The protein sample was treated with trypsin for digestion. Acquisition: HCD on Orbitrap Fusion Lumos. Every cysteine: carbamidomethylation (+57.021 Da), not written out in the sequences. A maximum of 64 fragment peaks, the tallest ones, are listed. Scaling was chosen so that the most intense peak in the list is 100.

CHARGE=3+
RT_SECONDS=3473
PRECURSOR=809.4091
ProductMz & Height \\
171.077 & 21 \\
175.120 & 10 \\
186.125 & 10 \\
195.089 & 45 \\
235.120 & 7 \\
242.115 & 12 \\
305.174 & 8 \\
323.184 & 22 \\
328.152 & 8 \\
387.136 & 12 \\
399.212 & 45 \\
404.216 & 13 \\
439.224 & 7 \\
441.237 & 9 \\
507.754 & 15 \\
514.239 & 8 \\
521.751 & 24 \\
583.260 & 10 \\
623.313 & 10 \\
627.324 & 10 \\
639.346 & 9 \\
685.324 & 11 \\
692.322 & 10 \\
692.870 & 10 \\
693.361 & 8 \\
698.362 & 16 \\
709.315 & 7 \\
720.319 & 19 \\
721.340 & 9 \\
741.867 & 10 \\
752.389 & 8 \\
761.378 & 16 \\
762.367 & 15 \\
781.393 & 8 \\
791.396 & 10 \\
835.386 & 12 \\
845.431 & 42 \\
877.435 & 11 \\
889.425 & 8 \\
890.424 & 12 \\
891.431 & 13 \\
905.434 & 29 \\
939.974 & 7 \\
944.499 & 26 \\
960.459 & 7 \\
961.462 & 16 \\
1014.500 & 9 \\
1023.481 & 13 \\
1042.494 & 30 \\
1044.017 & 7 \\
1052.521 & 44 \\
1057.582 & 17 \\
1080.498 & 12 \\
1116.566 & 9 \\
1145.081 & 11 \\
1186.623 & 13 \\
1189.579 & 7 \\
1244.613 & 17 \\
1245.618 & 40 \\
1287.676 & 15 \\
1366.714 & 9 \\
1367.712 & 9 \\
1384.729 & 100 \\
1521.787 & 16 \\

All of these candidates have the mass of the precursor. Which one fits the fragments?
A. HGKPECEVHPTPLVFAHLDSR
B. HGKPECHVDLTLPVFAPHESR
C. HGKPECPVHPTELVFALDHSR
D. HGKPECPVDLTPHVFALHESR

Final answer: C, HGKPECPVHPTELVFALDHSR.

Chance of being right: 99%
Assigned peaks: 175.12 -> y1; 399.21 -> y3; 514.24 -> y4; 627.32 -> y5; 698.36 -> y6; 845.43 -> y7; 944.50 -> y8; 1057.58 -> y9; 1186.62 -> y10; 1287.68 -> y11; 1384.73 -> y12; 692.87 -> y12²⁺; 1521.79 -> y13; 1052.52 -> y18²⁺; 1116.57 -> y19²⁺; 1145.08 -> y20²⁺; 195.09 -> b2; 323.18 -> b3; 709.32 -> b6; 905.43 -> b8; 1042.49 -> b9; 521.75 -> b9²⁺; 685.32 -> b12²⁺; 741.87 -> b13²⁺; 791.40 -> b14²⁺; 1014.50 -> b18²⁺; 1366.71 -> y12-H2O; 1367.71 -> y12-NH3; 752.39 -> y13-H2O²⁺; 1044.02 -> y18-NH3²⁺; 305.17 -> b3-H2O; 877.44 -> a8; 186.13 -> int. GK; 235.12 -> int. HP; 328.15 -> int. PTE; 387.14 -> int. PEC; 441.24 -> int. PTEL; 583.26 -> int. PECPV; 720.32 -> int. PECPVH